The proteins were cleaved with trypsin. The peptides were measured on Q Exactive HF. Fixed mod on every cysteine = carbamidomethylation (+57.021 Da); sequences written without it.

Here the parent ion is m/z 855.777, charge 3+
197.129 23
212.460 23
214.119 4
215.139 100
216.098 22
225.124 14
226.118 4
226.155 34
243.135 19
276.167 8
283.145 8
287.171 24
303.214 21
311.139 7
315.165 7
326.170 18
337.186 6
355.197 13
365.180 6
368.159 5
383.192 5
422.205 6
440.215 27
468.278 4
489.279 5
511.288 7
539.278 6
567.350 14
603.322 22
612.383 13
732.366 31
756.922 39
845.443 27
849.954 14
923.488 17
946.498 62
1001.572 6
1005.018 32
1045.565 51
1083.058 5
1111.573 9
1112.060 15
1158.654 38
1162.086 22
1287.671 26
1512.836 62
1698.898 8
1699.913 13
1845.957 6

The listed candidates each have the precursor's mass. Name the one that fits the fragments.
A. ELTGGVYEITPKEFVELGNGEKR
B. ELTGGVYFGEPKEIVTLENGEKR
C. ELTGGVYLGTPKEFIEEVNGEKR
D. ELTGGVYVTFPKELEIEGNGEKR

Result: B, ELTGGVYFGEPKEIVTLENGEKR.

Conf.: 0.99
Matched peaks:
mz,ion
214.119,GGV internal
215.139,a2
216.098,TGG internal
225.124,b2-H2O
226.155,PK internal
243.135,b2
283.145,YF-CO internal
303.214,y2
311.139,YF internal
315.165,GEK internal
326.170,b3-H2O
337.186,EPK-H2O internal
355.197,EPK internal
368.159,YFG internal
383.192,b4-H2O
440.215,b5-H2O
468.278,PKEI internal
489.279,y4
539.278,b6-H2O
567.350,PKEIV internal
603.322,y5
732.366,y6
756.922,y13²⁺
845.443,y7
849.954,y15²⁺
923.488,y16²⁺
946.498,y8
1005.018,y17²⁺
1045.565,y9
1083.058,y19²⁺
1111.573,y20²⁺
1158.654,y10
1162.086,y21²⁺
1287.671,y11
1512.836,y13
1698.898,y15
1699.913,y15 M+1
1845.957,y16